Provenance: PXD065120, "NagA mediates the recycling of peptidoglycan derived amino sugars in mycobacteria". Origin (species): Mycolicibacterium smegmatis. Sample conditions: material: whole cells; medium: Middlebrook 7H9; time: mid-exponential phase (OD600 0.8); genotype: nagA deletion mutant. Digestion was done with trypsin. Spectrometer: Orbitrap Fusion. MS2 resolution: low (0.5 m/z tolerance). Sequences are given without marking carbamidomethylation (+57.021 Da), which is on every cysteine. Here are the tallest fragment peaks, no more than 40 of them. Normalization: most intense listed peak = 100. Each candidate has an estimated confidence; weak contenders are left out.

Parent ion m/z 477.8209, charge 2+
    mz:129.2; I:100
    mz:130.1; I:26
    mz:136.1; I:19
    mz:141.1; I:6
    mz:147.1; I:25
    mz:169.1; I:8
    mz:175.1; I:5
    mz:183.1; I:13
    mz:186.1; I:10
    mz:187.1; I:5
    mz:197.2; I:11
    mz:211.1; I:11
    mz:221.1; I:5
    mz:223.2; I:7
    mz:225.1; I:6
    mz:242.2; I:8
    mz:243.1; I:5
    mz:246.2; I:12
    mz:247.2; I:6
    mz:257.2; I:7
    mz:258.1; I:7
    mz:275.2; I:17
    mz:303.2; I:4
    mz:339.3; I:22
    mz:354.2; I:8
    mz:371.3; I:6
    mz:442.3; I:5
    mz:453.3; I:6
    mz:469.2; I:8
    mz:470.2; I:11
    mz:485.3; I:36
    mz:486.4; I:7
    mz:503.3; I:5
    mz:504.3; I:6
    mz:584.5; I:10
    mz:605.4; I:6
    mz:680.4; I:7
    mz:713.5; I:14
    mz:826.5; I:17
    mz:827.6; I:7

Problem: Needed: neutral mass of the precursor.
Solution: 953.627 Da, found by subtracting 1.00728 from the m/z and multiplying the difference by 2.

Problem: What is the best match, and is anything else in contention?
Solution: KLEVPIKK (secure, 99%)

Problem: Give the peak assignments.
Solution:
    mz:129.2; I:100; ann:y1-H2O
    mz:130.1; I:26; ann:none
    mz:136.1; I:19; ann:none
    mz:141.1; I:6; ann:none
    mz:147.1; I:25; ann:y1
    mz:169.1; I:8; ann:none
    mz:175.1; I:5; ann:none
    mz:183.1; I:13; ann:none
    mz:186.1; I:10; ann:none
    mz:187.1; I:5; ann:none
    mz:197.2; I:11; ann:none
    mz:211.1; I:11; ann:none
    mz:221.1; I:5; ann:none
    mz:223.2; I:7; ann:none
    mz:225.1; I:6; ann:b2-NH3
    mz:242.2; I:8; ann:b2
    mz:243.1; I:5; ann:none
    mz:246.2; I:12; ann:none
    mz:247.2; I:6; ann:none
    mz:257.2; I:7; ann:y2-H2O
    mz:258.1; I:7; ann:y2-NH3
    mz:275.2; I:17; ann:y2
    mz:303.2; I:4; ann:none
    mz:339.3; I:22; ann:none
    mz:354.2; I:8; ann:b3-NH3
    mz:371.3; I:6; ann:none
    mz:442.3; I:5; ann:a4
    mz:453.3; I:6; ann:b4-NH3
    mz:469.2; I:8; ann:none
    mz:470.2; I:11; ann:b4
    mz:485.3; I:36; ann:y4
    mz:486.4; I:7; ann:y4 M+1
    mz:503.3; I:5; ann:none
    mz:504.3; I:6; ann:none
    mz:584.5; I:10; ann:y5
    mz:605.4; I:6; ann:none
    mz:680.4; I:7; ann:b6
    mz:713.5; I:14; ann:y6
    mz:826.5; I:17; ann:y7
    mz:827.6; I:7; ann:y7 M+1

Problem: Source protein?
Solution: Acetoacetyl-CoA synthase (MSMEG_6024, A0R511), residues 606 to 613.

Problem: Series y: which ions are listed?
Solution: y1, y2, y4, y5, y6 and y7.

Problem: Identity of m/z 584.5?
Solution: mz=584.5; ion=y5; description=the last 5 residues (VPIKK), charge 1+

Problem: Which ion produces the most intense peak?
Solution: You are looking at y1-H2O at m/z 129.2, which corresponds to the last residue (K), charge 1+ after loss of water.